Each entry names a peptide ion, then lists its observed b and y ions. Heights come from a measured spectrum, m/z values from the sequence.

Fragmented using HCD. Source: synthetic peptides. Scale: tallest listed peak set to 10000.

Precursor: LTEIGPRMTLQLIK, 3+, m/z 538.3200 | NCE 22
750.434; 6348 y13++
699.911; 10000 y12++
677.382; 55 b12++
635.389; 2346 y11++
620.840; 54 b11++
578.847; 2236 y10++
550.336; 469 y9++
514.287; 43 b5
457.266; 176 b4
344.182; 349 b3
260.197; 38 y2
215.139; 1713 b2
187.144; 1187 y3++
147.113; 87 y1

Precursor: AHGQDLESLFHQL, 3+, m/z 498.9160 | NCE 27
1098.521; 123 b10
986.531; 119 y8
951.453; 109 b9
873.446; 2598 y7
838.369; 2167 b8
751.337; 2769 b7
744.404; 7900 y6
682.323; 261 b12++
657.372; 1887 y5
622.294; 7017 b6
618.294; 117 b11++
615.312; 115 y10++
544.288; 7031 y4
509.210; 10000 b5
419.688; 469 b8++
397.219; 3162 y3
394.183; 753 b4
376.172; 504 b7++
372.706; 473 y6++
329.190; 623 y5++
311.651; 783 b6++
266.125; 1059 b3
260.160; 935 y2
255.109; 851 b5++
209.103; 1735 b2
132.102; 222 y1

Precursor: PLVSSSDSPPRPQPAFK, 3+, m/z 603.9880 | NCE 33
1500.744; 275 y14
1413.712; 211 y13
1326.680; 274 y12
1239.648; 272 y11
1124.621; 695 y10
1037.589; 1465 y9
940.536; 549 y8
856.952; 1548 y16++
843.484; 100 y7
832.426; 160 b16++
800.410; 5874 y15++
773.368; 131 b8
758.891; 146 b15++
750.876; 6538 y14++
707.360; 1808 y13++
687.382; 499 y6
686.336; 370 b7
674.846; 494 b13++
663.844; 1007 y12++
620.328; 277 y11++
562.814; 3774 y10++
562.291; 168 b11++
519.298; 1284 y9++
484.277; 76 b5
462.271; 1982 y4
397.245; 449 b4
365.218; 168 y3
310.213; 1561 b3
294.181; 2334 y2
211.144; 10000 b2
147.113; 1727 y1

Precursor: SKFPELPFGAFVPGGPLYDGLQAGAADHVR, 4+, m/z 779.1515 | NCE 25
1320.699; 1185 b12
1223.626; 216 b24++
1221.630; 931 b11
1209.597; 138 y12
1095.567; 186 b21++
1094.570; 254 y11
1084.548; 124 y22++
1074.562; 583 b10
1020.518; 231 y20++
947.473; 521 b28+++
946.984; 424 y19++
946.503; 158 b8
924.465; 201 y9
897.450; 10000 y18++
848.924; 556 y17++
820.413; 421 y16++
799.435; 134 b7
796.406; 316 y8
791.902; 501 y15++
766.401; 121 b15++
737.890; 75 b14++
725.369; 403 y7
704.360; 131 y21+++
702.382; 542 b6
686.834; 214 y13++
668.347; 85 y6
660.853; 1656 b12++
631.659; 472 y19+++
611.319; 1182 b11++
605.302; 184 y12++
598.636; 5054 y18+++
597.310; 771 y5
589.298; 69 b5
547.789; 86 y11++
547.278; 78 y16+++
537.785; 539 b10++
528.271; 161 y15+++
526.273; 137 y4
462.736; 89 y9++
411.246; 204 y3
400.221; 83 b7++
363.203; 142 b3
216.134; 374 b2
175.119; 161 y1

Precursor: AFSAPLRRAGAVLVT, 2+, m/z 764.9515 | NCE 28
786.483; 602 y8
743.420; 2180 b7
705.422; 10000 b14++
655.899; 3987 y13++
655.888; 3987 b13++
612.383; 811 y12++
599.346; 1348 b12++
576.864; 1077 y11++
549.812; 432 b11++
514.293; 254 b10++
450.264; 571 b8++
377.182; 234 b4
306.145; 781 b3
219.134; 847 y2
219.113; 927 b2
120.066; 381 y1

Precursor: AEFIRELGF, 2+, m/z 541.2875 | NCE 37
1010.531; 624 y8
916.489; 1191 b8
881.488; 10000 y7
859.467; 765 b7
746.383; 2112 b6
734.420; 5479 y6
621.336; 3904 y5
617.341; 940 b5
465.234; 63 y4
461.239; 87 b4
441.248; 42 y7++
373.695; 31 b6++
348.155; 999 b3
336.192; 127 y3
309.174; 24 b5++
223.108; 3579 y2
201.087; 6250 b2
166.086; 6328 y1

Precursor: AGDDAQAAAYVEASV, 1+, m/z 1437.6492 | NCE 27
1162.501; 2502 b12
1033.458; 4521 b11
934.390; 7949 b10
771.327; 10000 b9
700.290; 7920 b8
629.253; 4143 b7
558.215; 2489 b6
430.157; 884 b5

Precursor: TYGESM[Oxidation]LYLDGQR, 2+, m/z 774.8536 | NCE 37
1284.589; 394 y11
1227.567; 77 y10
1098.525; 392 y9
1011.493; 261 y8
864.457; 2445 y7
798.334; 25 b7
751.373; 3796 y6
685.250; 52 b6
588.310; 2878 y5
475.226; 2017 y4
451.182; 145 b4
360.199; 10000 y3
322.140; 1622 b3
303.178; 256 y2
265.118; 2195 b2
175.119; 1746 y1

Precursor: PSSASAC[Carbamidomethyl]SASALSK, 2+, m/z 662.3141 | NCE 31
1226.568; 6196 y13
1139.536; 7979 y12
1090.483; 421 b12
1052.504; 3496 y11
981.467; 10000 y10
977.399; 866 b11
906.362; 702 b10
894.435; 6528 y9
823.398; 7388 y8
661.261; 679 b7
613.788; 415 y13++
576.335; 1866 y6
570.272; 436 y12++
505.298; 2935 y5
501.230; 1163 b6
491.237; 447 y10++
430.193; 1727 b5
418.266; 1758 y4
347.229; 2305 y3
343.161; 3579 b4
272.124; 4490 b3
234.145; 6143 y2
185.092; 7866 b2
147.113; 2128 y1

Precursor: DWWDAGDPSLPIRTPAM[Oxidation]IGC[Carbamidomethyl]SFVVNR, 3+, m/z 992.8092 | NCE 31
1366.661; 401 y12
1338.157; 309 y24++
1245.117; 1022 y23++
1187.604; 923 y22++
1152.085; 1667 y21++
1123.575; 687 y20++
1066.061; 10000 y19++
1051.535; 672 y9
1017.535; 629 y18++
974.019; 513 y17++
938.451; 1121 y8
917.477; 4431 y16++
881.430; 407 y7
846.305; 247 b7
812.408; 601 y14++
731.278; 300 b6
721.399; 352 y6
674.257; 1144 b5
634.367; 290 y5
603.220; 1598 b4
488.193; 1674 b3
487.299; 216 y4
302.114; 8853 b2
289.162; 276 y2
175.119; 924 y1

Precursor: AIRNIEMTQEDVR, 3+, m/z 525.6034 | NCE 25
1057.546; 163 b9
1007.446; 258 y8
929.487; 1537 b8
878.404; 4348 y7
828.440; 5801 b7
747.363; 6938 y6
697.399; 10000 b6
695.841; 839 y11++
646.315; 7974 y5
593.798; 547 b10++
568.357; 2896 b5
518.257; 7002 y4
465.247; 1808 b8++
455.272; 631 b4
439.705; 1180 y7++
414.723; 812 b7++
389.214; 2091 y3
374.185; 1964 y6++
349.203; 2429 b6++
341.230; 167 b3
323.661; 1024 y5++
284.682; 473 b5++
274.187; 5693 y2
228.140; 142 b4++
185.128; 187 b2
175.119; 914 y1

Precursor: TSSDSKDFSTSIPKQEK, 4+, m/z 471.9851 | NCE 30
955.400; 648 b9
930.525; 294 y8
829.478; 1022 y7
805.407; 399 y14++
805.389; 399 b15++
747.894; 732 y13++
704.378; 357 y12++
640.330; 1595 y11++
629.362; 10000 y5
595.295; 3403 y16+++
582.817; 440 y10++
566.284; 4253 y15+++
537.274; 609 y14+++
532.309; 638 y4
509.282; 1469 y9++
498.931; 1921 y13+++
465.766; 387 y8++
415.243; 528 y7++
404.214; 524 y3
391.146; 324 b4
371.727; 279 y6++
315.184; 3977 y5++
276.155; 276 y2
189.087; 2625 b2
147.113; 1702 y1

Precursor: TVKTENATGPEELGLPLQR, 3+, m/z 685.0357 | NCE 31
1257.596; 567 b12
1208.663; 417 y11
1151.642; 333 y10
1128.553; 313 b11
1054.589; 393 y9
926.992; 267 y17++
925.547; 1283 y8
902.458; 750 b9
845.436; 710 b8
812.420; 328 y15++
796.504; 2356 y7
744.389; 537 b7
685.844; 593 b13++
683.420; 10000 y6
673.352; 381 b6
629.302; 465 b12++
626.398; 1116 y5
576.325; 678 y10++
564.780; 389 b11++
559.309; 334 b5
513.314; 8071 y4
500.259; 110 b10++
430.266; 197 b4
416.262; 346 y3
329.218; 175 b3
313.703; 98 y5++
303.178; 514 y2
257.161; 1588 y4++
201.123; 1044 b2
175.119; 1677 y1

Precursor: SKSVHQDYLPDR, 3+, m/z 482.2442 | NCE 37
1043.490; 978 y8
945.442; 293 b8
906.432; 4348 y7
782.379; 686 b7
778.373; 4692 y6
679.347; 173 y11++
663.346; 5435 y5
615.299; 687 y10++
571.783; 194 y9++
539.294; 969 b5
522.249; 3787 y8++
500.283; 2620 y4
473.225; 201 b8++
402.235; 180 b4
391.693; 1130 b7++
387.199; 10000 y3
334.180; 155 b6++
303.166; 196 b3
290.146; 607 y2
270.150; 176 b5++
250.645; 65 y4++
216.134; 1331 b2
194.103; 767 y3++
175.119; 7334 y1